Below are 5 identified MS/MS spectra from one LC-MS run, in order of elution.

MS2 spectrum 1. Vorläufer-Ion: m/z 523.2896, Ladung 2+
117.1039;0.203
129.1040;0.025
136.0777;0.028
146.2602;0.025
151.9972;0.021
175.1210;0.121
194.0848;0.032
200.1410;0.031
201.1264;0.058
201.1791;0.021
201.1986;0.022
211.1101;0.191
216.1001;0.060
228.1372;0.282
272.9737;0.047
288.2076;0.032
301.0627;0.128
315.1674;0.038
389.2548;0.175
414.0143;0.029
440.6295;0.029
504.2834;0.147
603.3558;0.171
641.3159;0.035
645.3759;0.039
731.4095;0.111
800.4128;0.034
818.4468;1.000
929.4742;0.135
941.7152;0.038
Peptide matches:
#1 VQSQVDTLR, 0.99
Modified residues: none | Theoretical neutral mass: 1044.5564 Da | Matched intensity: 75% | Precursor neutral mass: 1044.565 Da | Residues whose order the peaks leave open: V1-Q2
Assignments: y1 at 175.1210, a2 at 200.1410, b2-NH3 at 211.1101, int QS at 216.1001, b2 at 228.1372, y2 at 288.2076, b3 at 315.1674, y3 at 389.2548, y4 at 504.2834, y5 at 603.3558, y6 at 731.4095, y7 at 818.4468, y8-NH3 at 929.4742

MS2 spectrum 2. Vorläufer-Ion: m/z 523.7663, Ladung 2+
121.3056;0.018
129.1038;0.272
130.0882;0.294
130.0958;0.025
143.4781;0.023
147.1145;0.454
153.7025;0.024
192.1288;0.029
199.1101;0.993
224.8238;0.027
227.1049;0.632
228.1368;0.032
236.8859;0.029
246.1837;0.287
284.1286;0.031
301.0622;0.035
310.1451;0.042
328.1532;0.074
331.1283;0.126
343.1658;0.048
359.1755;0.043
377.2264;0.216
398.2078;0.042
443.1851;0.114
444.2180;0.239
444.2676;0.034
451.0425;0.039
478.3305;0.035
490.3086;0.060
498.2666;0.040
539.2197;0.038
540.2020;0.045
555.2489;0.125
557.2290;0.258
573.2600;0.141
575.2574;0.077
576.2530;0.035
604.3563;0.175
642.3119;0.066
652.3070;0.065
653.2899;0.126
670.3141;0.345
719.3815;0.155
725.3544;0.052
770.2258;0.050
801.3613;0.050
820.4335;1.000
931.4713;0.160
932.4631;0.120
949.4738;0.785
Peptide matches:
#1 PETDNLMVK, 0.99
Modified residues: none | Theoretical neutral mass: 1045.5114 Da | Matched intensity: 85% | Precursor neutral mass: 1045.518 Da | Residues whose order the peaks leave open: none
Assignments: y1-H2O at 129.1038, y1-NH3 at 130.0882, y1 at 147.1145, a2 at 199.1101, b2 at 227.1049, int NL at 228.1368, y2 at 246.1837, b3-H2O at 310.1451, b3 at 328.1532, int TDN at 331.1283, int DNL at 343.1658, y3 at 377.2264, b4 at 443.1851, y4 at 490.3086, b5-H2O at 539.2197, b5-NH3 at 540.2020, b5 at 557.2290, y5 at 604.3563, b6-H2O at 652.3070, b6-NH3 at 653.2899, b6 at 670.3141, y6 at 719.3815, b7 at 801.3613, y7 at 820.4335, y8-H2O at 931.4713, y8-NH3 at 932.4631, y8 at 949.4738

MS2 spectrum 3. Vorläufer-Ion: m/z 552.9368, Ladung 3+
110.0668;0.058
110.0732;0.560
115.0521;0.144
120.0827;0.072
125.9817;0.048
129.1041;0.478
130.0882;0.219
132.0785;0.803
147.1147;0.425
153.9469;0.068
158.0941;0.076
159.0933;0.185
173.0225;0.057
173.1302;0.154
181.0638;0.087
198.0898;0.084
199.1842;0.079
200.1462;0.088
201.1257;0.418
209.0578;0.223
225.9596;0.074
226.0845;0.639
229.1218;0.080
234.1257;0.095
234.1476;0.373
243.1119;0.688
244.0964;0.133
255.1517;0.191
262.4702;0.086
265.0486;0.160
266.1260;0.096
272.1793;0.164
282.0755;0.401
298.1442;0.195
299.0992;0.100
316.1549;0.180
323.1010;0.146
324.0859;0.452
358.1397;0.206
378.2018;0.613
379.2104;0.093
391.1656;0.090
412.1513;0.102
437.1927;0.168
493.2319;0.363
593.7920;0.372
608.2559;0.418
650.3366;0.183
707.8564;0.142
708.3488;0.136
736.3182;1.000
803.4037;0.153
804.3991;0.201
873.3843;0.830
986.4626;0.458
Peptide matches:
#1 NQDLSILHQDDGSSK, 0.99
Modified residues: none | Theoretical neutral mass: 1655.7751 Da | Matched intensity: 67% | Precursor neutral mass: 1655.789 Da | Residues whose order the peaks leave open: N1-Q2, S5-I6, G12-S13
Assignments: immonium H at 110.0732, y1-H2O at 129.1041, y1-NH3 at 130.0882, y1 at 147.1147, int LS-CO at 173.1302, int LS at 201.1257, b2-NH3 at 226.0845, int DL at 229.1218, y2 at 234.1476, b2 at 243.1119, int QD at 244.0964, int HQ at 266.1260, int DLS-H2O at 298.1442, int DLS at 316.1549, b3 at 358.1397, y4 at 378.2018, int LHQ at 379.2104, y8^2 at 437.1927, y5 at 493.2319, y11^2 at 593.7920, y6 at 608.2559, y12^2 at 650.3366, y13^2 at 707.8564, y7 at 736.3182, y8 at 873.3843, y9 at 986.4626

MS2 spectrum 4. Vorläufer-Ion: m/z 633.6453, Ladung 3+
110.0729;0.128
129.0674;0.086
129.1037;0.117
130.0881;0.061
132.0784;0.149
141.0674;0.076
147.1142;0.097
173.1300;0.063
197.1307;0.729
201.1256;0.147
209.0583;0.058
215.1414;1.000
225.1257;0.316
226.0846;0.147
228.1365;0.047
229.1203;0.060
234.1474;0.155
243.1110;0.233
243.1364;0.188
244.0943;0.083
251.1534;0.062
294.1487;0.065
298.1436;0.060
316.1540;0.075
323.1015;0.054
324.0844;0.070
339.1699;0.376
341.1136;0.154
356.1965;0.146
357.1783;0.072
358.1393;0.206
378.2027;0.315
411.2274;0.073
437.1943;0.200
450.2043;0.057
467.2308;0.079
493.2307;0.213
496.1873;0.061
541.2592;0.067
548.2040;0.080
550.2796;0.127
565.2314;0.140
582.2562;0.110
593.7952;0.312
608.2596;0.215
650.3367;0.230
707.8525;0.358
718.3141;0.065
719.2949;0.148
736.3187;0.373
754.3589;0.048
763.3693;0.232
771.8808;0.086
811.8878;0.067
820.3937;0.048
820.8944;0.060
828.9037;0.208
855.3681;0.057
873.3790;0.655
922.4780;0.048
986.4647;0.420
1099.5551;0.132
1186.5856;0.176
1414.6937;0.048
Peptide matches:
#1 Q[+0.9840]LNQDLSILHQDDGSSK, 0.99
Modified residues: deamidation on Q1 | Theoretical neutral mass: 1897.9017 Da | Matched intensity: 80% | Precursor neutral mass: 1897.914 Da | Residues whose order the peaks leave open: Q1-L2, G14-S15
Assignments: immonium H at 110.0729, y1-H2O at 129.1037, y1-NH3 at 130.0881, y1 at 147.1142, int LS-CO at 173.1300, int LS at 201.1256, a2 at 215.1414, b2-H2O at 225.1257, int LN at 228.1365, int DL at 229.1203, y2 at 234.1474, int NQ at 243.1110, b2 at 243.1364, int QD at 244.0943, int LH at 251.1534, int DLS-H2O at 298.1436, int DLS at 316.1540, b3-H2O at 339.1699, int LNQ at 356.1965, b3 at 357.1783, int NQD at 358.1393, y4 at 378.2027, y8^2 at 437.1943, b4-H2O at 467.2308, y5 at 493.2307, int HQDD at 496.1873, y10^2 at 550.2796, b5-H2O at 582.2562, y11^2 at 593.7952, y6 at 608.2596, y12^2 at 650.3367, y13^2 at 707.8525, y7-H2O at 718.3141, y7-NH3 at 719.2949, y7 at 736.3187, y14-NH3^2 at 763.3693, y14^2 at 771.8808, y15-NH3^2 at 820.3937, y15-NH3^2 iso1 at 820.8944, y15^2 at 828.9037, y8-H2O at 855.3681, y8 at 873.3790, y9 at 986.4647, y10 at 1099.5551, y11 at 1186.5856, y13 at 1414.6937

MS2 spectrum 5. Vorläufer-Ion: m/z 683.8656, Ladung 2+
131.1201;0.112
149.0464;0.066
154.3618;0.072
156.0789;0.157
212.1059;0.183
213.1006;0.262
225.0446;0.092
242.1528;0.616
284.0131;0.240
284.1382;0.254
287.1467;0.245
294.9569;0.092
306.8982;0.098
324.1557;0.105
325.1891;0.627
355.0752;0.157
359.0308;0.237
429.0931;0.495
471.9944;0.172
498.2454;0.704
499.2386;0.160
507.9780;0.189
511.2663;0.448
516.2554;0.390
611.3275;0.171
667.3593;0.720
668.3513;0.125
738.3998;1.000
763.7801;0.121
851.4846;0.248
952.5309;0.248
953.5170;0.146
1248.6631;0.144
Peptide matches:
#1 [+42.0106]-MLQTLAGVNLAGH, 0.99
Modified residues: acetylation on the N-terminus | Theoretical neutral mass: 1365.7075 Da | Matched intensity: 60% | Precursor neutral mass: 1365.717 Da | Residues whose order the peaks leave open: M1-L2, G7-V8, N9-L10
Assignments: y1 at 156.0789, y2 at 213.1006, int LQ at 242.1528, y3 at 284.1382, b2 at 287.1467, b4-H2O at 498.2454, y5 at 511.2663, b4 at 516.2554, b5-H2O at 611.3275, y7 at 667.3593, y8 at 738.3998, y9 at 851.4846, y10 at 952.5309

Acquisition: The biological material was derived from Homo sapiens. Fragmentation technique: HCD.